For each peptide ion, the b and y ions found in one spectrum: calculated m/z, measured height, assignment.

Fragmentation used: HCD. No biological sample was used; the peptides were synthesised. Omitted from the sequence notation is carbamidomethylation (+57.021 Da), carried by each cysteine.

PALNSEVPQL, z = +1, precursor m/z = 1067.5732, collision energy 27
169.097	1	b2
260.160	1	y2
282.181	4	b3
357.213	17	y3
396.224	11	b4
456.282	6	y4
483.256	5	b5
585.324	1	y5
612.299	36	b6
672.356	1	y6
711.367	100	b7
786.399	1	y7
808.420	3	b8
899.483	1	y8
936.479	4	b9

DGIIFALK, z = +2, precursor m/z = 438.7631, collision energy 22
147.113	4	y1
173.056	6	b2
260.197	4	y2
286.140	25	b3
296.197	4	y5^2
331.234	6	y3
352.739	7	y6^2
381.250	1	y7^2
399.224	3	b4
478.302	33	y4
546.292	1	b5
591.386	100	y5
617.329	1	b6
704.471	9	y6
730.413	1	b7
761.492	2	y7

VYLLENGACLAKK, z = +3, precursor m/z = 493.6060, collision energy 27
147.113	5	y1
263.139	25	b2
275.208	3	y2
346.245	1	y3
374.213	1	y7^2
376.223	5	b3
431.234	4	y8^2
459.329	1	y4
495.755	15	y9^2
552.298	43	y10^2
608.840	100	y11^2
618.350	1	b5
619.360	6	y5
690.371	43	y12^2
747.418	7	y7
861.461	14	y8
990.504	18	y9
1103.588	5	y10

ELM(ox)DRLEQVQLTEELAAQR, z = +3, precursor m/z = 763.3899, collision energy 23
175.119	11	y1
243.134	3	b2
303.178	15	y2
344.193	2	y6^2
374.215	52	y3
390.169	1	b3
408.714	1	y7^2
445.252	63	y4
452.216	2	b7^2
459.238	9	y8^2
515.780	9	y9^2
516.245	27	b8^2
558.336	37	y5
565.779	31	b9^2
579.809	11	y10^2
629.344	4	y11^2
629.808	69	b10^2
661.297	3	b5
686.350	48	b11^2
687.378	57	y6
693.373	2	y12^2
736.874	30	b12^2
774.381	6	b6
801.396	8	b13^2
816.421	58	y7
865.917	31	b14^2
892.487	2	y15^2
903.424	15	b7
917.469	100	y8
922.459	11	b15^2
950.000	4	y16^2
957.977	9	b16^2
993.496	3	b17^2
1023.518	5	y17^2
1030.553	51	y9
1130.551	30	b9
1158.611	22	y10
1257.680	3	y11
1258.610	19	b10
1371.694	10	b11
1472.741	2	b12

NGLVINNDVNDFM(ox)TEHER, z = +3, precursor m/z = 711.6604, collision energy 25
172.072	16	b2
175.119	2	y1
285.156	59	b3
384.224	19	b4
647.280	3	y10^2
671.311	2	y5
704.794	3	y11^2
761.815	12	y12^2
818.836	54	y13^2
875.378	100	y14^2
924.913	87	y15^2
965.415	6	y7
981.455	6	y16^2
1194.484	9	y9
1293.553	3	y10

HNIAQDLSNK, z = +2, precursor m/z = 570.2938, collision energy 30
147.113	34	y1
252.109	100	b2
261.156	28	y2
340.162	14	b6^2
348.188	37	y3
365.193	41	b3
396.704	5	b7^2
436.230	19	b4
440.220	6	b8^2
461.272	40	y4
497.241	7	b9^2
564.289	20	b5
576.299	20	y5
679.316	53	b6
704.357	13	y6
775.394	57	y7
792.400	19	b7
879.432	17	b8
888.479	56	y8
993.475	11	b9
1002.521	75	y9